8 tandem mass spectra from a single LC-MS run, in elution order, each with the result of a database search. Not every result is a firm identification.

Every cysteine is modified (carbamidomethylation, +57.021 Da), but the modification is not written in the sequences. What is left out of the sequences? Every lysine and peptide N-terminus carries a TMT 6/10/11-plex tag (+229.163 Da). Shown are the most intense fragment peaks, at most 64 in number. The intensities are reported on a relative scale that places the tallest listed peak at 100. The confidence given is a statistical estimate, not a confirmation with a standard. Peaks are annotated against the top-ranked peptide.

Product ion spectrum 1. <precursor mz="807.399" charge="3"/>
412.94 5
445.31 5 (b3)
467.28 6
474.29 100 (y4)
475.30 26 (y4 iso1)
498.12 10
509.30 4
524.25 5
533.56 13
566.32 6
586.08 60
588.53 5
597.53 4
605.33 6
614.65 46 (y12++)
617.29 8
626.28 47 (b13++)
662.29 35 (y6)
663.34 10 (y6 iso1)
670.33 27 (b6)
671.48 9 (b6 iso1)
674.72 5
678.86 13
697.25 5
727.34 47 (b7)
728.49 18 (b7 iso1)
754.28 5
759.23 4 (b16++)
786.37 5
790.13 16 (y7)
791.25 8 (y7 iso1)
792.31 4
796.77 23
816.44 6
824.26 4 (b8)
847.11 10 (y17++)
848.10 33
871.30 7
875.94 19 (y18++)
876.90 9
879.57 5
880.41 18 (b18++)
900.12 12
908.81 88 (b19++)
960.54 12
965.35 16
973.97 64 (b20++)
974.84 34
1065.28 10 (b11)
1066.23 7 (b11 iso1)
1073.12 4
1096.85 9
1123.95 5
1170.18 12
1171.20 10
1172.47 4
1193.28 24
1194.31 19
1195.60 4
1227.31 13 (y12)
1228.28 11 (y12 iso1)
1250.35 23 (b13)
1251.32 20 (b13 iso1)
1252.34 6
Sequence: GASGPAGPP(ox)GAQGPP(ox)GLQGMP(ox)GER
Confidence: 70%
Observed mass: 2419.175 Da

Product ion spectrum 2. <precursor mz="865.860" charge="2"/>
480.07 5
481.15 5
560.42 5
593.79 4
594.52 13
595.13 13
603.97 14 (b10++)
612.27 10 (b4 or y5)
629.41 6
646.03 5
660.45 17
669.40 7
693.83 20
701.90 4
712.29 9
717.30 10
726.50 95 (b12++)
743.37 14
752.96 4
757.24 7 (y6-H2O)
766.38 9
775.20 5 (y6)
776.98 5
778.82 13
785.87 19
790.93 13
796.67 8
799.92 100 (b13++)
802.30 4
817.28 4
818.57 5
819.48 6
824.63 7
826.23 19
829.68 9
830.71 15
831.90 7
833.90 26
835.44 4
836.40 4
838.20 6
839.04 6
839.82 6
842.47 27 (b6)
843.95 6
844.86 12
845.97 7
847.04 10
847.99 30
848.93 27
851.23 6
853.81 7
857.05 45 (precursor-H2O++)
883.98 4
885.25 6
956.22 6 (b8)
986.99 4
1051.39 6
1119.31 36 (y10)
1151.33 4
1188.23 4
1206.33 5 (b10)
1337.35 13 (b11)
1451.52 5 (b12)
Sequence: GGHMDDGGYSMNFN
Confidence: 99%
Observed mass: 1729.705 Da

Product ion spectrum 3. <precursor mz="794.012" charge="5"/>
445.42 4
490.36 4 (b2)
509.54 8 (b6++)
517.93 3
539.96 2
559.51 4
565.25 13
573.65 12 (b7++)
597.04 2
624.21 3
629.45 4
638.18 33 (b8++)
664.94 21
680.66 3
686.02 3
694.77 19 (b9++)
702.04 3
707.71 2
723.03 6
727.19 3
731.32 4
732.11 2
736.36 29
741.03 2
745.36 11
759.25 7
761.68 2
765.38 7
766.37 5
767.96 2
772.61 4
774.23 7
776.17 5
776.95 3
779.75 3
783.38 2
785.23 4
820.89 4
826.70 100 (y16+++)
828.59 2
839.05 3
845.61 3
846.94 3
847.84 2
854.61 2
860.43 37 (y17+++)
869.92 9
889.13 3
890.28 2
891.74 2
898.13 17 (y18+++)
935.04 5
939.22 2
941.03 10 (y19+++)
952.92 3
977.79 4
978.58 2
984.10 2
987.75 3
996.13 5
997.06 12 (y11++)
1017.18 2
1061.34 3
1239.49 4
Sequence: MEFHDQQELTPSTAEPSDQKEKESEK selected as M+1
Confidence: 60%
Next best: MEFHDQQ(deam)ELTPSTAEPSDQKEKESEK, probability 20%; MEFHDQ(deam)QELTPSTAEPSDQKEKESEK, probability 15%
A deamidated peptide is hard to tell from a heavier isotope of the unmodified one.
Observed mass: 3965.024 Da (M+1 peak)

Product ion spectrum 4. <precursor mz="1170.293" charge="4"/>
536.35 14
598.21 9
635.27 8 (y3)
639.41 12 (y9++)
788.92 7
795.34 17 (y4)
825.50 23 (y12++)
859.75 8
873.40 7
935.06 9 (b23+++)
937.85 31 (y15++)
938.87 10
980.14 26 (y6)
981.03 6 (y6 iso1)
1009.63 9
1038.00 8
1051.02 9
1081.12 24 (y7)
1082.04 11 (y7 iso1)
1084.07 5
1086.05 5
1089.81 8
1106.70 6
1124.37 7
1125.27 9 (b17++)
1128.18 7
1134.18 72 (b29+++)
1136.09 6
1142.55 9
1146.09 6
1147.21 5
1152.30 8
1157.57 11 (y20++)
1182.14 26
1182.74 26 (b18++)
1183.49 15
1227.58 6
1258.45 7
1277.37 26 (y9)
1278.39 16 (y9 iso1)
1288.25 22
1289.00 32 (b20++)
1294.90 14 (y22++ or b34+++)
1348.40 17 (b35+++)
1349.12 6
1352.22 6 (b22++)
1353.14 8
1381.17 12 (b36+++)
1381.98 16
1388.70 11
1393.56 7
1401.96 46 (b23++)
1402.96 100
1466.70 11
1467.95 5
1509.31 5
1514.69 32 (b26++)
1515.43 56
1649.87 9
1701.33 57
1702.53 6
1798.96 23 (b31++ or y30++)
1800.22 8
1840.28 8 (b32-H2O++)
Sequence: NRRPGASIQETCISCECDPDGAVPGAPCDPVTGQCVCK selected as M+1
Confidence: 55%
Next best: N(deam)RRPGASIQETCISCECDPDGAVPGAPCDPVTGQCVCK, probability 25%; NRRPGASIQ(deam)ETCISCECDPDGAVPGAPCDPVTGQCVCK, probability 10%
A deamidated peptide is hard to tell from a heavier isotope of the unmodified one.
Observed mass: 4677.143 Da (M+1 peak)

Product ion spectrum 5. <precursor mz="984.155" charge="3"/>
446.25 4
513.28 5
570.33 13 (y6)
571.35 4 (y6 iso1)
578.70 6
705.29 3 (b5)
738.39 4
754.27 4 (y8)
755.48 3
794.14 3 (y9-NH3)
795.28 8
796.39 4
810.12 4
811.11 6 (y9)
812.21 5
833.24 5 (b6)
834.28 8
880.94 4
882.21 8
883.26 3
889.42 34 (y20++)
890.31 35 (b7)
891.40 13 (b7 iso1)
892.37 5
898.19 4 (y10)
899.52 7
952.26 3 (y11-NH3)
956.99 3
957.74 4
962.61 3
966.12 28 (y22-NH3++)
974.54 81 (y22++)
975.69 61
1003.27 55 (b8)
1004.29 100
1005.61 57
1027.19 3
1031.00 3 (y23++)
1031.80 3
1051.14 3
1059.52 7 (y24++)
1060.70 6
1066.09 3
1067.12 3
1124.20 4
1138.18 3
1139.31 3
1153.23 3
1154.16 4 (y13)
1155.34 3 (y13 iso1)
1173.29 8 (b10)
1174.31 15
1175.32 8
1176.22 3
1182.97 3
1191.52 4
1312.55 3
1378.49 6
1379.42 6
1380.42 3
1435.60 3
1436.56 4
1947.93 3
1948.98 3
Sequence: GFTGLQGLP(ox)GPP(ox)GPSGDQGASGP(ox)AGPSGPR
Confidence: 30%
Next best: GFTGLQGLP(ox)GPP(ox)GP(ox)SGDQGASGPAGPSGPR, probability 5%
The peaks do not settle the modification site.
Observed mass: 2949.443 Da

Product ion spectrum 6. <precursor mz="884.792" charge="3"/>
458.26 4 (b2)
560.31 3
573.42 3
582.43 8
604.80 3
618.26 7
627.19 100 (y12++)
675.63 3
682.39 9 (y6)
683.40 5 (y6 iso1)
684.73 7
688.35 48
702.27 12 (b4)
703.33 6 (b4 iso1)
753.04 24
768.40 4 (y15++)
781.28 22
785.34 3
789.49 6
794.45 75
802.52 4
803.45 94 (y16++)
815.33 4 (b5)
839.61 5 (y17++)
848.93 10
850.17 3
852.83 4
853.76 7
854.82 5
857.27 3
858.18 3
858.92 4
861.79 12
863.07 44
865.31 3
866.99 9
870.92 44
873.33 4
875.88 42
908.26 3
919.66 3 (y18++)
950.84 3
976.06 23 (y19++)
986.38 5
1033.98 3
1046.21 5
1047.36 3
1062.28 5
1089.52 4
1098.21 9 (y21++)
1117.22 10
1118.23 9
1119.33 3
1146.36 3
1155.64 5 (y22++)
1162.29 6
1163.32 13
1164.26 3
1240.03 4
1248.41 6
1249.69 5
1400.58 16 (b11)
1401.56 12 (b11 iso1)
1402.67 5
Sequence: LDEDLCAAPAN(deam)GGNVSRPPVTLR
Confidence: 95%
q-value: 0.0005
Observed mass: 2651.354 Da

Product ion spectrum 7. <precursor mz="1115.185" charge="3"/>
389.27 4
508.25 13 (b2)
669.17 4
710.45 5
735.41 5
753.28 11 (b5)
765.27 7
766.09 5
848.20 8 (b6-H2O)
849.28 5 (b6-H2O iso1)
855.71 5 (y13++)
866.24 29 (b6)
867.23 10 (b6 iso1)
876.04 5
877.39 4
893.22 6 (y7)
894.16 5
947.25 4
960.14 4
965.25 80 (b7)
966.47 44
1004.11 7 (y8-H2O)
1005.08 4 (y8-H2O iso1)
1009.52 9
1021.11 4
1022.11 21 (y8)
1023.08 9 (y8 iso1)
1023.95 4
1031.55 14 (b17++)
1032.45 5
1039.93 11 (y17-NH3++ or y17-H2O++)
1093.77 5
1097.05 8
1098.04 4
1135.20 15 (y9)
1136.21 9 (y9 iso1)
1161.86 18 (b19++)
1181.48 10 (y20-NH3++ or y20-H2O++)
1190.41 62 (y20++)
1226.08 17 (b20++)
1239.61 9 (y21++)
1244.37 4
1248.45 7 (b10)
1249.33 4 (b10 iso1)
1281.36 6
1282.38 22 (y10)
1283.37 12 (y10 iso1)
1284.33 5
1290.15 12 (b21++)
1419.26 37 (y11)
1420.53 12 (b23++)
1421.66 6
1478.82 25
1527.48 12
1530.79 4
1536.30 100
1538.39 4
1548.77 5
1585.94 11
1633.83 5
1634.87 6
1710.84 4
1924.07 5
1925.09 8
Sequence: YDGSTIVPGEQGAEYQHFIQ(deam)QCTDDVR
Confidence: 75%
Next best: YDGSTIVPGEQGAEYQHFIQQ(deam)CTDDVR, probability 20%
The peaks do not settle the modification site.
Observed mass: 3342.533 Da

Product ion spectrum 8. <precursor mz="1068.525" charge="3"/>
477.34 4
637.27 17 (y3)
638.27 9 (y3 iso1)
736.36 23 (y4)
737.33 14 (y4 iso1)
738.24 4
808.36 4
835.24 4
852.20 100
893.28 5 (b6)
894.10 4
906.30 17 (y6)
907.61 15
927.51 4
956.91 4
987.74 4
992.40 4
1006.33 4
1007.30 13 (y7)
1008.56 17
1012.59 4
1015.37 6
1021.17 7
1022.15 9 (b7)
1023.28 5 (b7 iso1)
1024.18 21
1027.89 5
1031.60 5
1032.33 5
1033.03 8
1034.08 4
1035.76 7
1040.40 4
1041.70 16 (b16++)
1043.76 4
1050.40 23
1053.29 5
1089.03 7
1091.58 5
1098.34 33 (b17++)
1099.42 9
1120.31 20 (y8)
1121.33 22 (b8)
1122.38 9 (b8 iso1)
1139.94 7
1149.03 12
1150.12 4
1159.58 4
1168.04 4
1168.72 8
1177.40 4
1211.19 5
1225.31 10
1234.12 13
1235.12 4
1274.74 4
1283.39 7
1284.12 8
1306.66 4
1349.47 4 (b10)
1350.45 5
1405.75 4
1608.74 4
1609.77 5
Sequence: TGPCFTQ(deam)VNNQMCQGQLTGIVCTK selected as M+2
Confidence: 30%
Next best: TGPCFTQVN(deam)NQMCQGQLTGIVCTK selected as M+2, probability 20%; TGPCFTQVNN(deam)QMCQGQLTGIVCTK selected as M+2, probability 15%
Observed mass: 3202.553 Da (M+2 peak)

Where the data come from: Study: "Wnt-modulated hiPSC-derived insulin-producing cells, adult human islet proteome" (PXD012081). Sample source (organism): Homo sapiens. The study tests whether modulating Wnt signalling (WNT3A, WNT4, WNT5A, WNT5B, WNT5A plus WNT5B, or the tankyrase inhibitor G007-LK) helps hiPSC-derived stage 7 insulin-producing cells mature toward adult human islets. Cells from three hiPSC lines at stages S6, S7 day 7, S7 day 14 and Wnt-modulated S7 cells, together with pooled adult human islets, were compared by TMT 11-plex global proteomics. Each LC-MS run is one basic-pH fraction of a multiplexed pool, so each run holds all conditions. The sample: run type: fraction series; material: hiPSC-derived pancreatic endocrine cells and adult pancreatic islets (mixed in TMT pool); extract: basic pH reversed-phase peptide fraction. The enzyme used for digestion was trypsin. The instrument in this experiment was Orbitrap Fusion; ions were fragmented by CID. Fragment tolerance: 0.5 m/z.